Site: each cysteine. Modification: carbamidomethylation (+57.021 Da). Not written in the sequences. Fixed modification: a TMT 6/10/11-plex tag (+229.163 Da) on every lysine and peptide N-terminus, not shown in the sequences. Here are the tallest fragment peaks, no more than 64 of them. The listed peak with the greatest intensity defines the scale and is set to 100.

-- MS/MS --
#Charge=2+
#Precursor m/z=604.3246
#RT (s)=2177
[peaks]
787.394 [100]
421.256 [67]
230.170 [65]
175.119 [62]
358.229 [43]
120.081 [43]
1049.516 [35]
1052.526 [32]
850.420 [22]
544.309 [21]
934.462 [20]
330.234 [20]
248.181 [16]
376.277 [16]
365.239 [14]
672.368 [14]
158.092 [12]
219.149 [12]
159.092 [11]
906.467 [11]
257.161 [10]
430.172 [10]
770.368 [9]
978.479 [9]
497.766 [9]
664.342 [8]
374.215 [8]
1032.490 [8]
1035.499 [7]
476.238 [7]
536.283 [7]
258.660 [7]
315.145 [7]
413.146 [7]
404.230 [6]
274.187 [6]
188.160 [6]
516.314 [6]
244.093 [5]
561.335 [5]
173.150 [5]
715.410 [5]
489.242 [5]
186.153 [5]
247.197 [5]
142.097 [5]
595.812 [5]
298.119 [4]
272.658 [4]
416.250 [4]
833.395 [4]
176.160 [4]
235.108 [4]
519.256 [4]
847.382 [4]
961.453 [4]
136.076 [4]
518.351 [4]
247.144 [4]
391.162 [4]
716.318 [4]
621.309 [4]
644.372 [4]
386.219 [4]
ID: QWQDFVR, 0.99
Mods: only the fixed ones; Molecular formula: C53[13C]4H83N14[15N]O14; Theoretical neutral mass: 1206.6348 Da; Explained intensity: 70%; Bonds covered: 6 of 6; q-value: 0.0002; From protein: Nucleoredoxin (Nxn, A0A8I6A4C2); Location: 99-105; Taxon: Rattus norvegicus; Precursor neutral mass: 1206.635 Da
Fragment annotation: 175.119 y1 | 274.187 y2 | 421.256 y3 | 536.283 y4 | 664.342 y5 | 850.420 y6 | 358.229 b1 | 544.309 b2 | 672.368 b3 | 787.394 b4 | 934.462 b5 | 158.092 y1-NH3 | 257.161 y2-NH3 | 404.230 y3-NH3 | 519.256 y4-NH3 | 833.395 y6-NH3 | 770.368 b4-NH3 | 330.234 a1 | 516.314 a2 | 644.372 a3 | 906.467 a5 | 595.812 prec-NH3(2+) | 219.149 internal FV-CO | 244.093 internal QD | 247.144 internal FV | 315.145 internal WQ | 391.162 internal QDF | 430.172 internal WQD | 120.081 imm F | 159.092 imm W | 230.170 whole tag

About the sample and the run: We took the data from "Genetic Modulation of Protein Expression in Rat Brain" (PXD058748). The sample is from Rattus norvegicus. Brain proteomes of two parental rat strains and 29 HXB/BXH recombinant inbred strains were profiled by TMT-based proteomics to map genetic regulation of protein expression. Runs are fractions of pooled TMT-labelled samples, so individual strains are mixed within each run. Experimental condition: material: whole brain. The digest was prepared with trypsin. Which instrument and fragmentation? Orbitrap Fusion and HCD.